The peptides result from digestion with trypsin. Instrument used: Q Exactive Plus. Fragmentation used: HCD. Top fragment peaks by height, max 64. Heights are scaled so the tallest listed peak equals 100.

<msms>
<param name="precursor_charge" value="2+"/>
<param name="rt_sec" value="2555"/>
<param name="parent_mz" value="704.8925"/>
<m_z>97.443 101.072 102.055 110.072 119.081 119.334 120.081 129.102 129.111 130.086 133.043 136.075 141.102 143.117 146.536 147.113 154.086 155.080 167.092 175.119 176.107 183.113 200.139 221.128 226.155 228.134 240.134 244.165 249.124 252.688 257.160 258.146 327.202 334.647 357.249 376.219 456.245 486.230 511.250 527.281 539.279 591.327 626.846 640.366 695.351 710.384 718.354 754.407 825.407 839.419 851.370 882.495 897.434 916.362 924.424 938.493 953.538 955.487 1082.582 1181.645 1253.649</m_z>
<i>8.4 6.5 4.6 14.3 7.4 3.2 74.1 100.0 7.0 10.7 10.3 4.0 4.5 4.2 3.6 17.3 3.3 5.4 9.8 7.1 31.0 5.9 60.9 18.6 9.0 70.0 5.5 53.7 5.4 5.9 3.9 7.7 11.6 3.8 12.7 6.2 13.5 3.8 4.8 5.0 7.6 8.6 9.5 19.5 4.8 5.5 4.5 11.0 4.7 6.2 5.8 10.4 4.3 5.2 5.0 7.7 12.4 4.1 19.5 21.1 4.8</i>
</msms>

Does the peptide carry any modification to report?
Yes, it has carbamidomethylation on the N-terminus.

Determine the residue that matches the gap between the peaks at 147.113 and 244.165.
The separation is 97.052, consistent with proline (P) at residue mass 97.053.

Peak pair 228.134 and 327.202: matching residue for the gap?
The match is valine (V): gap 99.068, residue mass 99.068.

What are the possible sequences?
1. [Carbamidomethyl]-VAVEAKNPADLPK [very likely, 90%]

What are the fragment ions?
102.055 (imm E); 129.102 (a1); 130.086 (y1-NH3); 147.113 (y1); 200.139 (a2); 226.155 (y2-H2O); 228.134 (b2); 244.165 (y2); 327.202 (b3); 357.249 (y3); 456.245 (b4); 527.281 (b5); 591.327 (y11(2+)); 626.846 (y12(2+)); 640.366 (y6); 754.407 (y7); 882.495 (y8); 953.538 (y9); 1082.582 (y10); 1181.645 (y11)